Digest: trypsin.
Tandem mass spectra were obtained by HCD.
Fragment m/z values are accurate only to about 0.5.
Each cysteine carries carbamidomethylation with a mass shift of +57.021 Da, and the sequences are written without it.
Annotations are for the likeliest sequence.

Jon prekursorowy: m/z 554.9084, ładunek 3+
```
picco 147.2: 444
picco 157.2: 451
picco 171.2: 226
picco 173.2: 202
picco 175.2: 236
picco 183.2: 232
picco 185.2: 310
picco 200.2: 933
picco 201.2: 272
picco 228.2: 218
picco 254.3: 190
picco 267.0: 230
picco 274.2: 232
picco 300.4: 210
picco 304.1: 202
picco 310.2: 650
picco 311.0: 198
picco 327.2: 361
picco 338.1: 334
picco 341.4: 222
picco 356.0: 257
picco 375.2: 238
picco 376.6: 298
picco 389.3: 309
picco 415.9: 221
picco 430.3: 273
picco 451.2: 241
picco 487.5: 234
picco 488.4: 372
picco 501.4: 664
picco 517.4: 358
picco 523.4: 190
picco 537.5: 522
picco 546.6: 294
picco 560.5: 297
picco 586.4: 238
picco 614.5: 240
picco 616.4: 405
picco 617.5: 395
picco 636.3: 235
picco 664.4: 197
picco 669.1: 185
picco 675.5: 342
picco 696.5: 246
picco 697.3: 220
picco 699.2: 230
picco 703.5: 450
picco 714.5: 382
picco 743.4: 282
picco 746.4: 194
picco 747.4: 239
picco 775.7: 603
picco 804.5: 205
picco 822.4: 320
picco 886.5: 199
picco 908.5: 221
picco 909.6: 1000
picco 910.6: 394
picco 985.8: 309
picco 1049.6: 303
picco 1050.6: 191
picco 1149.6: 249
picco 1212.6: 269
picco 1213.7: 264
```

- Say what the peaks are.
  * 147.2 = y1
* 157.2 = a2
* 185.2 = b2
* 310.2 = y2
* 389.3 = b6 2+
* 517.4 = y12 3+
* 586.4 = y4
* 614.5 = b5
* 675.5 = y10 2+
* 696.5 = y5-H2O
* 714.5 = y5
* 775.7 = y12 2+
* 886.5 = y7
* 1049.6 = y8
* 1050.6 = y8 M+1
* 1212.6 = y9

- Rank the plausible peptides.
  #1 IAEHYYGDQM[+15.9949]EYK [99%]

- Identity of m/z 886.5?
  m/z 886.5, ion y7, the last 7 residues (GDQMEYK), charge 1+.

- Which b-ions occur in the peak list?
  b2, b5 and b6.

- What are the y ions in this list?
  y1, y2, y4, y5, y7, y8, y9, y10 and y12.

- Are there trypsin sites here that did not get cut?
  Count: 0.